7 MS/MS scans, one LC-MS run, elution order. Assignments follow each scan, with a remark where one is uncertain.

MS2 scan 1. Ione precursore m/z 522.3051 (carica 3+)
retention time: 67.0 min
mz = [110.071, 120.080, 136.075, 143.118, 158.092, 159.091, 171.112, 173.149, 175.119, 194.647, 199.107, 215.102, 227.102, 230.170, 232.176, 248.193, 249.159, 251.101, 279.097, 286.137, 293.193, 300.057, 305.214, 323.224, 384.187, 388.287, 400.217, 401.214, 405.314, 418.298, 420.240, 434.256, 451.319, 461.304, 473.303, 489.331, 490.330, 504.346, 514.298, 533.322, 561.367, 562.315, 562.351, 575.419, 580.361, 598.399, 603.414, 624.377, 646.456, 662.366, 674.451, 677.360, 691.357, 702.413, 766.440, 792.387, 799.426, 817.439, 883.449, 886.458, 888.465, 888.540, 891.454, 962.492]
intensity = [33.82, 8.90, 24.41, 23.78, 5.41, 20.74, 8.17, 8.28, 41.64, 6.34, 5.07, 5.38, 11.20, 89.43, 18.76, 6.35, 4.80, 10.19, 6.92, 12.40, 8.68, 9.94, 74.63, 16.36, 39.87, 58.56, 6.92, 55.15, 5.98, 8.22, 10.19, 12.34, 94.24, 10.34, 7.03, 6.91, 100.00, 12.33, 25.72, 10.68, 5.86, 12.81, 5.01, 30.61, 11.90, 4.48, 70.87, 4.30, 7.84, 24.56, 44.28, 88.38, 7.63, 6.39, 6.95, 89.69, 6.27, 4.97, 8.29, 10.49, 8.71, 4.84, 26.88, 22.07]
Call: K(+304.21)GIAVDYLPER [very likely]; or (+304.21)-KGIAVDYLPER [long shot]
Mods: a TMTpro tag on K1 | From protein: Prolyl 4-hydroxylase subunit alpha-1 (P4ha1, Q60715) | Stretches of unproven order: K1-G2, P9-E10
Fragment assignments for the leading candidate: imm(Y) at 136.075, int(GI-CO) at 143.118, y1-NH3 at 158.092, int(GI) at 171.112, y1 at 175.119, int(PE-CO) at 199.107, int(VD) at 215.102, int(PE) at 227.102, int(DY-CO) at 251.101, int(DY) at 279.097, int(AVD) at 286.137, tag ion at 305.214, y3-NH3 at 384.187, y3 at 401.214, a1 at 405.314, b2-NH3 at 473.303, b2 at 490.330, y4 at 514.298, a3 at 575.419, b3 at 603.414, a4 at 646.456, b4 at 674.451, y5 at 677.360, y6 at 792.387, b6 at 888.540, y7 at 891.454, y8 at 962.492

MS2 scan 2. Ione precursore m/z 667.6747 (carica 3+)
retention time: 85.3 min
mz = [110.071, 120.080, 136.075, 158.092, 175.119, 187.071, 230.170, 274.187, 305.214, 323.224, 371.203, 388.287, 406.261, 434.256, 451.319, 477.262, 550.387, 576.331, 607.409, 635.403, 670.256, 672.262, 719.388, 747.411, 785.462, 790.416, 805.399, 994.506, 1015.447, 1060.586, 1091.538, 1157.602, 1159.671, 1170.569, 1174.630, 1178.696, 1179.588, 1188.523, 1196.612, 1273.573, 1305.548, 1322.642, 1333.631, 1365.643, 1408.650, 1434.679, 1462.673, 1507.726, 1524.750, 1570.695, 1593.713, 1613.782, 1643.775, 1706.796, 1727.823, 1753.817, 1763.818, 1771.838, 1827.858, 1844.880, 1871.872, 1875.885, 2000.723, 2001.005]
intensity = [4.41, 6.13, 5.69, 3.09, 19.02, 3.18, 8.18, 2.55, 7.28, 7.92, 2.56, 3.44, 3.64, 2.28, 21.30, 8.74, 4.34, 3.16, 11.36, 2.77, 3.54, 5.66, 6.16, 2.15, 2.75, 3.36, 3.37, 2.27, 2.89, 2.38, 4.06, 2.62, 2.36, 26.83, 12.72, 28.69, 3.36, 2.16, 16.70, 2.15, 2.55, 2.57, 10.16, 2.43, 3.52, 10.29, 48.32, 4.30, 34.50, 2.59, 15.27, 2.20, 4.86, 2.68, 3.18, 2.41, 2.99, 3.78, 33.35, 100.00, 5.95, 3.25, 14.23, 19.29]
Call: (+304.21)-GDVNDNFQGVLQNVR plus a sodium ion in place of a proton (+21.982 Da), site not determined [very likely]
From protein: Thrombospondin-1 (Thbs1, P35441)
Fragment assignments: imm(F) at 120.080, y1-NH3 at 158.092, y1 at 175.119, y2 at 274.187, tag ion at 305.214, y3-NH3 at 371.203, b2 at 477.262, b3 at 576.331, y7 at 785.462, y9 at 1060.586, y10-NH3 at 1157.602, y10 at 1174.630, b9 at 1273.573, y12-NH3 at 1408.650, y13-NH3 at 1507.726, y13 at 1524.750, b12 at 1613.782, b13 at 1727.823, p at 2001.005

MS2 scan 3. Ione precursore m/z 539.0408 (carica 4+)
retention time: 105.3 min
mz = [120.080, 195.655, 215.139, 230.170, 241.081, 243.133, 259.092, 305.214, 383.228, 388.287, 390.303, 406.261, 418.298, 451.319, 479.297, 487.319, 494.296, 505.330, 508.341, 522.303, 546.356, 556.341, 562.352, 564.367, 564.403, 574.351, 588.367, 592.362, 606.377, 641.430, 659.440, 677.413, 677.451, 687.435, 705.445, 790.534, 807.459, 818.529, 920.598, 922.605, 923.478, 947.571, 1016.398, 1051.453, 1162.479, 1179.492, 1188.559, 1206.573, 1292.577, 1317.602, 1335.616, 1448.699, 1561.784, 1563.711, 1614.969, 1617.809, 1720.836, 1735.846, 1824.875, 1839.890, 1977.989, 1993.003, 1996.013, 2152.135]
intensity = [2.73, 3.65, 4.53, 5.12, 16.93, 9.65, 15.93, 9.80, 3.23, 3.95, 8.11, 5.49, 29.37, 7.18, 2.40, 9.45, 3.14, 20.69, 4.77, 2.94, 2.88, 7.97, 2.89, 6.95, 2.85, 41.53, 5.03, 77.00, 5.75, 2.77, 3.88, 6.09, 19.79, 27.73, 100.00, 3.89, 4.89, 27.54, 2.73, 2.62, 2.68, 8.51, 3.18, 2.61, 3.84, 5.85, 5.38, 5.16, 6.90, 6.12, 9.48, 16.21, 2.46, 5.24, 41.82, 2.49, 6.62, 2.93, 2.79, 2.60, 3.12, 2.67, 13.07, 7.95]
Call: (+304.21)-ISSLLEEQFQQGK(+304.21) plus a calcium ion in place of two protons (+37.947 Da), site not determined [very likely]
From protein: Small ribosomal subunit protein eS8 (Rps8, P62242)
Fragment assignments: imm(F) at 120.080, int(LE-CO) at 215.139, int(LE) at 243.133, tag ion at 305.214, a1 at 390.303, b1 at 418.298, y1 at 451.319, b2-H2O at 487.319, b2 at 505.330, y2 at 508.341, a3 at 564.367, b3-H2O at 574.351, b3 at 592.362, a4 at 677.451, b4-H2O at 687.435, b4 at 705.445, a5 at 790.534, b5 at 818.529, b6 at 947.571, y7-H2O at 1188.559, y7 at 1206.573, y8-H2O at 1317.602, y8 at 1335.616, y9 at 1448.699, y10 at 1561.784, y12 at 1735.846

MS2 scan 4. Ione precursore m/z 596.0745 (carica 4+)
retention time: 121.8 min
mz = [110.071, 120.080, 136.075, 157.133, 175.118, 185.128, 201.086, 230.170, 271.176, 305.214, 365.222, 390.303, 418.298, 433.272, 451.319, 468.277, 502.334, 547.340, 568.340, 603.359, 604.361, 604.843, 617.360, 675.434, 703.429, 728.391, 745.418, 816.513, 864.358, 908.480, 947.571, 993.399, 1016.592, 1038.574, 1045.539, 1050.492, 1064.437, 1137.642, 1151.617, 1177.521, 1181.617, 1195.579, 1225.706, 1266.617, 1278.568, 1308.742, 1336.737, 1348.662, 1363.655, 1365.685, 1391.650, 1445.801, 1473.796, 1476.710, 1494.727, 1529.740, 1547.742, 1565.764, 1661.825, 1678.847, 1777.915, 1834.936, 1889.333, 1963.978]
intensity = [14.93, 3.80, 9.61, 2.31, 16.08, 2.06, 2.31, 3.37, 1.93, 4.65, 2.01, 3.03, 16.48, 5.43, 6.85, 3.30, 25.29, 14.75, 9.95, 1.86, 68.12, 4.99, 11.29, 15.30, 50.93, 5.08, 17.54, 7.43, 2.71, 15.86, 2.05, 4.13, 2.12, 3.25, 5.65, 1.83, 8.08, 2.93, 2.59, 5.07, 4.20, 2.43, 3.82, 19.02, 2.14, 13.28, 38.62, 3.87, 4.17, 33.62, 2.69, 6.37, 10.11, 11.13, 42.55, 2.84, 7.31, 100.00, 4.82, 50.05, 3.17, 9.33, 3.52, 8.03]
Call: no confident match

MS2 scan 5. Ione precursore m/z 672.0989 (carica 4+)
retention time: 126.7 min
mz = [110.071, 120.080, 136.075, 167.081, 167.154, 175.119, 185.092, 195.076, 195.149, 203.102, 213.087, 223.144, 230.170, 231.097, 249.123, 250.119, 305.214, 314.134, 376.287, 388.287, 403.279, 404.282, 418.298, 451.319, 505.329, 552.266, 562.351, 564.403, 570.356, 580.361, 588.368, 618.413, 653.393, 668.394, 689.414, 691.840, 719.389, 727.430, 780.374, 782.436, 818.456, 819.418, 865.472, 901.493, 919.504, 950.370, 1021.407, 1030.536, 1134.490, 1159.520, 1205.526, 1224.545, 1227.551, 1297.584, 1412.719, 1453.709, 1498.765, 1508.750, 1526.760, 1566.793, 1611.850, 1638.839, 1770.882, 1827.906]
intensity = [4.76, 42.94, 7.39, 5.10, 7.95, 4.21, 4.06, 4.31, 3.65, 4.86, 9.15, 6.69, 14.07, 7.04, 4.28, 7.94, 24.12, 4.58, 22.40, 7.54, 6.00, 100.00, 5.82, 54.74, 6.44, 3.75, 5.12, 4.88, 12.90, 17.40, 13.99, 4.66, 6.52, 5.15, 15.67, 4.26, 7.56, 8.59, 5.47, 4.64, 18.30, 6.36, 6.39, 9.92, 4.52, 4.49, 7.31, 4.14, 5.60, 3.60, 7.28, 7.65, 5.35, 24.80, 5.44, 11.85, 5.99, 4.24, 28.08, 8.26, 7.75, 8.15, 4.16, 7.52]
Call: unassigned

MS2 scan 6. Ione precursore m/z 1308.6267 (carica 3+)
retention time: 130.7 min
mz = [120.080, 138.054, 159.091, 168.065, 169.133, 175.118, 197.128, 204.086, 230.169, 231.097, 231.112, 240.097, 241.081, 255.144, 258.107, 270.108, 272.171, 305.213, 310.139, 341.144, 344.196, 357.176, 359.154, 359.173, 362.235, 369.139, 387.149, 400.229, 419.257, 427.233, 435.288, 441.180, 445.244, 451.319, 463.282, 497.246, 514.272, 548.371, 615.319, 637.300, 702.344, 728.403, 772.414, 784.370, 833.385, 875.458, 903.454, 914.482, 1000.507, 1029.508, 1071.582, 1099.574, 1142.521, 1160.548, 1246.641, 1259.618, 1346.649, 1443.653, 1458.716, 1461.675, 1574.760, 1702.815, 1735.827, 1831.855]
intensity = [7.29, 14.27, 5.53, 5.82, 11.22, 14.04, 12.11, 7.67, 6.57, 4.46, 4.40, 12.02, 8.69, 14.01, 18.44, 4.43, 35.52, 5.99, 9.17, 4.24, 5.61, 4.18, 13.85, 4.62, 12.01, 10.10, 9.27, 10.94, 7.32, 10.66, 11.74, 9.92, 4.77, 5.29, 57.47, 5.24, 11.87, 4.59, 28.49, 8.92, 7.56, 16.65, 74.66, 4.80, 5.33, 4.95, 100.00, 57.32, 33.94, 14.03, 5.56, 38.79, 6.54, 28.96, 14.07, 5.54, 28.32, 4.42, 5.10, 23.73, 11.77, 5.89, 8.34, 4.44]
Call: (+304.21)-GTPPDMPVFTEQMVQEEQIDSVMDWLTNQPR picked at isotope +1 [near certain]
Mods: a TMTpro tag on the N-terminus | From protein: Nicalin (Ncln, D3YU17) | Stretches of unproven order: P3-D5, T10-M13, V14-E16
Fragment assignments: imm(F) at 120.080, imm(W) at 159.091, int(PV-CO) at 169.133, y1 at 175.118, int(PV) at 197.128, int(TE) at 231.097, int(EQ-H2O) at 240.097, y2-NH3 at 255.144, int(EQ) at 258.107, y2 at 272.171, tag ion at 305.213, int(PPD) at 310.139, int(TEQ-H2O) at 341.144, int(PVF) at 344.196, int(VQE) at 357.176, int(TEQ) at 359.154, int(QMV) at 359.173, b1 at 362.235, int(QEE-H2O) at 369.139, int(QEE) at 387.149, y3 at 400.229, a2 at 435.288, int(PPDM) at 441.180, int(PVFT) at 445.244, b2 at 463.282, y4-NH3 at 497.246, y4 at 514.272, y5 at 615.319, int(PPDMPV) at 637.300, int(PVFTEQ) at 702.344, y6 at 728.403, b5 at 772.414, a6 at 875.458, b6 at 903.454, y7 at 914.482, b7 at 1000.507, y8 at 1029.508, a8 at 1071.582, b8 at 1099.574, y9 at 1160.548, b9 at 1246.641, y10 at 1259.618, y11 at 1346.649, y12-H2O at 1443.653, b11-H2O at 1458.716, y12 at 1461.675, y13 at 1574.760, y14 at 1702.815, b13 at 1735.827, y15 at 1831.855

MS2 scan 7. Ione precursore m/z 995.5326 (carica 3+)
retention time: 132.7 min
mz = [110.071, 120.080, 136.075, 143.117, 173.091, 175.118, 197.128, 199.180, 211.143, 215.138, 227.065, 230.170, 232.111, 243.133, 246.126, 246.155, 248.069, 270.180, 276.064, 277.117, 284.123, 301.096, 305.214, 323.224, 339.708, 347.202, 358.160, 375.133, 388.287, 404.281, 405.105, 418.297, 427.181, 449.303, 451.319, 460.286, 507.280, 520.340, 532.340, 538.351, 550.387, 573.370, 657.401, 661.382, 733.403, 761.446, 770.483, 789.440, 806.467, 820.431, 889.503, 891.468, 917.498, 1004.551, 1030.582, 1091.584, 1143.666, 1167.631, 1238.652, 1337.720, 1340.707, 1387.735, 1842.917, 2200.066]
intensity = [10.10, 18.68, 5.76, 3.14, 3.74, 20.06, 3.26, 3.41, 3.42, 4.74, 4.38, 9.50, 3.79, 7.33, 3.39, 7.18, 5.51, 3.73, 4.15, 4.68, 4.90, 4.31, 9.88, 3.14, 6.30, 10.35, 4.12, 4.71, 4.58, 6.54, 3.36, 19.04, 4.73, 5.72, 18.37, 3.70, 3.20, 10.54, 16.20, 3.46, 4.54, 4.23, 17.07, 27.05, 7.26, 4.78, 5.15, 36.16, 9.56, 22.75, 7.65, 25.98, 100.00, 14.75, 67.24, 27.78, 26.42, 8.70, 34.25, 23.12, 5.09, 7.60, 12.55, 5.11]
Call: (+304.21)-LNEQQILEDC(+57.02)VVFSLASC(+57.02)IITAR picked at isotope +1 [very likely]
Mods: a TMTpro tag on the N-terminus, carbamidomethylation on C10 and carbamidomethylation on C18 | From protein: Cytochrome P450 20A1 (Cyp20a1, Q8BKE6) | Stretches of unproven order: E8-D9, C10-V11
Fragment assignments: imm(F) at 120.080, int(TA) at 173.091, y1 at 175.118, int(IT-H2O) at 197.128, int(IT) at 215.138, int(LE) at 243.133, y2 at 246.155, int(SC(+57.02)) at 248.069, int(DC(+57.02)) at 276.064, tag ion at 305.214, y3 at 347.202, int(LED) at 358.160, int(DC(+57.02)V) at 375.133, int(EDC(+57.02)) at 405.105, b1 at 418.297, y4 at 460.286, b2 at 532.340, y5 at 573.370, b3 at 661.382, y6 at 733.403, a4 at 761.446, b4 at 789.440, y7 at 820.431, a5 at 889.503, y8 at 891.468, b5 at 917.498, y9 at 1004.551, b6 at 1030.582, y10 at 1091.584, b7 at 1143.666, y11 at 1238.652, y12 at 1337.720, b9 at 1387.735

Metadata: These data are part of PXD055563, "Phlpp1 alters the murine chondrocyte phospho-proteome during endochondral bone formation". Organism(s): Mus musculus. Conditions of this sample: material: chondrocytes; extract: total protein (unenriched); fraction: 11. Proteins were digested with trypsin. Note that the instrument was Orbitrap Fusion Lumos.